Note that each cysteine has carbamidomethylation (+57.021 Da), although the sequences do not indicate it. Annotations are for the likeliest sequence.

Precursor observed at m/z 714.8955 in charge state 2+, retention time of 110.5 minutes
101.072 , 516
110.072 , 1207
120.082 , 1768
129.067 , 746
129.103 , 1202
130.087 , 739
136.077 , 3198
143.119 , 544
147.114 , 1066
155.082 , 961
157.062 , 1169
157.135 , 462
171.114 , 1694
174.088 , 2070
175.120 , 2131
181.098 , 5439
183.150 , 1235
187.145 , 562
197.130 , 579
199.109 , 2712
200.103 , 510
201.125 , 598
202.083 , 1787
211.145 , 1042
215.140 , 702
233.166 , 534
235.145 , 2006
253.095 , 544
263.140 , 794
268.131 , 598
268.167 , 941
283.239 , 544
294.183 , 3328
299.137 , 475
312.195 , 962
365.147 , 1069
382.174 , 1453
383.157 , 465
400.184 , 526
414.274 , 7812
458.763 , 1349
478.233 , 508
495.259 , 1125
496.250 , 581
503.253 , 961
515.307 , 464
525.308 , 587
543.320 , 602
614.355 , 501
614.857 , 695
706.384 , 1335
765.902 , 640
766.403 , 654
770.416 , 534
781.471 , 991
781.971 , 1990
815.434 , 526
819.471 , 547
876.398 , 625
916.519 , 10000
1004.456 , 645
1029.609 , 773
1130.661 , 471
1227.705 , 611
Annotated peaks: 129.103 y1-18, 130.087 y1-17, 136.077 immonium Y, 143.119 internal GL-28, 147.114 y1, 155.082 internal PG, 171.114 internal GL, 174.088 a2, 181.098 internal PT-18, 183.150 internal LP-28, 187.145 internal TL-28, 197.130 internal TL-18, 199.109 internal PT, 202.083 b2, 211.145 internal LP, 215.140 internal TL, 268.167 internal PGL, 294.183 internal PTL-18, 299.137 b3, 312.195 internal PTL, 382.174 b4-18, 383.157 b4-17, 400.184 b4, 414.274 y4, 458.763 y8^2, 495.259 b5-18, 503.253 internal PIYE, 515.307 y9^2, 525.308 y5-18, 543.320 y5, 614.355 y11^2, 614.857 y11^2 isotope, 706.384 y6, 819.471 y7, 916.519 y8, 1029.609 y9, 1130.661 y10, 1227.705 y11
Proposed sequence: NSPTLPIYEPGLK
Est. probability: 0.99
Alternative assignments: n/a
Modified residues: none
Intensity explained: 73%
Backbone bonds with an ion: 9 of 12
Taxon: Homo sapiens
Measured neutral mass: 1427.776 Da
Residues whose order the peaks leave open: N1-S2, P10-L12

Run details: The specimen is from Homo sapiens. These are HCD spectra.